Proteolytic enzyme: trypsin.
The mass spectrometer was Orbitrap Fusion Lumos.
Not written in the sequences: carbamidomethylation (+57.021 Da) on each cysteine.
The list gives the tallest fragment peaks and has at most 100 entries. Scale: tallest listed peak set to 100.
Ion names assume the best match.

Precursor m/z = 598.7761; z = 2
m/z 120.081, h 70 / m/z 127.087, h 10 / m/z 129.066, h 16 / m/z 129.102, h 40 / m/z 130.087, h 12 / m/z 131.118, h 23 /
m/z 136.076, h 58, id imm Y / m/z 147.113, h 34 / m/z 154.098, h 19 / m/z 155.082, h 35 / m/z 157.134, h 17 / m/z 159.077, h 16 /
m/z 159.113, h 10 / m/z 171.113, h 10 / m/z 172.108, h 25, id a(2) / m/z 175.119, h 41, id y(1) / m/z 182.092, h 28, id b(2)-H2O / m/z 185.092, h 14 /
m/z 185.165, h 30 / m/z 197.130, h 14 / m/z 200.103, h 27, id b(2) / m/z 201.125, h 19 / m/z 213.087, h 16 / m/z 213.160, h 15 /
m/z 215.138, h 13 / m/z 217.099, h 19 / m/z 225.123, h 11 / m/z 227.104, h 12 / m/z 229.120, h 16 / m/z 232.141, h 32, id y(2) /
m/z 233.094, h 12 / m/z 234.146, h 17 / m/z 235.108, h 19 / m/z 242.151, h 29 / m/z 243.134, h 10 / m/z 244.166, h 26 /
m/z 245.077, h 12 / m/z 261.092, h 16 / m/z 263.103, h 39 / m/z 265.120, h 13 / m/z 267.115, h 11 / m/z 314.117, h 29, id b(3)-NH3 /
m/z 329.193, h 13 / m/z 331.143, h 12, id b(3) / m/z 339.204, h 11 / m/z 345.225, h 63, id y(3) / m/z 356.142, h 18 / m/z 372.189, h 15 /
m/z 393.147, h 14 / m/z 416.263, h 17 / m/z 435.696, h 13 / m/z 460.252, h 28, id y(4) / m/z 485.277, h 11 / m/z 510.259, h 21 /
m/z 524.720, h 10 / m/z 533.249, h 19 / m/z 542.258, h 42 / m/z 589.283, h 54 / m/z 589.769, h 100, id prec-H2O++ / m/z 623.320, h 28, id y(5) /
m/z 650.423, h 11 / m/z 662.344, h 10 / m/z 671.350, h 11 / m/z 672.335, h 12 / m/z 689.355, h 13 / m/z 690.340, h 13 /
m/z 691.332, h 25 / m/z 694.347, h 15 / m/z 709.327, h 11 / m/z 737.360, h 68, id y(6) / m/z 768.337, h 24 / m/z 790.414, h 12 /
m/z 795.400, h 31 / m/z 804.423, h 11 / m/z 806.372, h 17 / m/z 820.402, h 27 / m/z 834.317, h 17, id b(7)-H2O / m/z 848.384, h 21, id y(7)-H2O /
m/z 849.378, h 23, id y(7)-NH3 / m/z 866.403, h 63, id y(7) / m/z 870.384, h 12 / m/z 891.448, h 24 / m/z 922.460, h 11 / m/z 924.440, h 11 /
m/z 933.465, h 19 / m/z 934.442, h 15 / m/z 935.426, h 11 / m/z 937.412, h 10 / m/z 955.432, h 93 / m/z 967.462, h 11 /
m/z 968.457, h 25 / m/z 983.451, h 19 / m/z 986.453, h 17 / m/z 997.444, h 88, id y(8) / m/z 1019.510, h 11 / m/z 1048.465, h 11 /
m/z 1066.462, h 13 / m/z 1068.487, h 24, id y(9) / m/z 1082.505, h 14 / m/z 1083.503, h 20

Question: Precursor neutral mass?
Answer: The expression (m/z − 1.00728) × 2 evaluates to 1195.538 Da.

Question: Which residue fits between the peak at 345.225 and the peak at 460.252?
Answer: They sit 115.027 apart, and that matches asparagine (N) with deamidation (residue mass 115.027).

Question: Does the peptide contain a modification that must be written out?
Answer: Yes. What should be reported: deamidation on N7.

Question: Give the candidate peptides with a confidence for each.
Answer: QAMENYN(deam)IGR
ID confidence: 0.99

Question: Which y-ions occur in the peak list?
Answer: y1, y2, y3, y4, y5, y6, y7, y8 and y9.

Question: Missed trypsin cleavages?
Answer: None were missed.

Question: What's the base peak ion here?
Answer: mz=589.769; ion=prec-H2O++; description=the whole peptide after loss of water

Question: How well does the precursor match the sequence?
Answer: The computed m/z is 598.7719; the error is therefore +7.1 ppm.